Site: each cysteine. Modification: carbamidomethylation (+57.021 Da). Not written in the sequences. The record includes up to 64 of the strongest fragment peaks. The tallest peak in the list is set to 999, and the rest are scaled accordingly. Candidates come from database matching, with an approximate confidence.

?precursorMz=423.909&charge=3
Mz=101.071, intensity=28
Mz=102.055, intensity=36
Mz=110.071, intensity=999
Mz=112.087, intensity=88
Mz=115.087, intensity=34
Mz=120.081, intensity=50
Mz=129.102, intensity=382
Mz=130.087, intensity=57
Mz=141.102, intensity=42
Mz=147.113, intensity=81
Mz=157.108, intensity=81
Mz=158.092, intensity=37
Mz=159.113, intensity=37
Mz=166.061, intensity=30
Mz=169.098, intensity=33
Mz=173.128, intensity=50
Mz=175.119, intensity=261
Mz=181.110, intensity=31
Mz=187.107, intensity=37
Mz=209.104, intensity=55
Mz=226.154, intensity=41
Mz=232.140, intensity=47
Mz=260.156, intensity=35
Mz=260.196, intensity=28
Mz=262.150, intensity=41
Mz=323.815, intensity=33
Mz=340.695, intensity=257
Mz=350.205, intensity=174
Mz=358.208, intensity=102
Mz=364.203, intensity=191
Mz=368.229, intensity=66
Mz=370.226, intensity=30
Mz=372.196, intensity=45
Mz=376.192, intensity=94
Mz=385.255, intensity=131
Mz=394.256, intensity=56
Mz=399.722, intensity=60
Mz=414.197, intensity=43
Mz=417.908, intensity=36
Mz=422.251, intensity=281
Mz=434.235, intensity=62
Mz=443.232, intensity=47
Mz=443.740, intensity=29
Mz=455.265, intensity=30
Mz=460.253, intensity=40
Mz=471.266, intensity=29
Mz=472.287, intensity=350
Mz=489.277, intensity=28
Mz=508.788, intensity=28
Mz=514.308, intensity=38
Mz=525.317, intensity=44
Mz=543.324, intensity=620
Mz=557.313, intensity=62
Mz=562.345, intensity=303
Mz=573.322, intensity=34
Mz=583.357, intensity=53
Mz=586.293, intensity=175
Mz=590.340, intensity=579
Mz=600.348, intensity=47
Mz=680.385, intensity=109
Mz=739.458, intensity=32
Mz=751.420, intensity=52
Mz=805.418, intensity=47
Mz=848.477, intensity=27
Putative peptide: RPPAPAHASPIR, 0.99
Mods: none | Formula: C56H92N20O14 | Bonds covered: 9 of 11 | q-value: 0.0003 | Protein match: Nestin (Nes, Q6P5H2) | Observed mass: 1268.705 Da
Explained peaks:
mz,ion
110.071,imm(H)
112.087,imm(R-NH3)
141.102,int(PA-CO)
157.108,y1-H2O
158.092,y1-NH3
169.098,int(PA)
175.119,y1
181.110,int(AH-CO)
209.104,int(AH)
260.156,b5^2
340.695,y6^2
364.203,b7^2
368.229,y3-NH3
385.255,y3
394.256,a4
399.722,b8^2
417.908,prec-H2O^3
422.251,b4
434.235,b9-H2O^2
455.265,y4-NH3
472.287,y4
508.788,y10^2
525.317,y5-H2O
543.324,y5
557.313,y11^2
562.345,a6
590.340,b6
680.385,y6
751.420,y7
848.477,y8

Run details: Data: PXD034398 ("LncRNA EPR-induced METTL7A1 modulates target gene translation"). The sample was sourced from Mus musculus. The digest was prepared with trypsin. For these measurements the instrument was Q Exactive.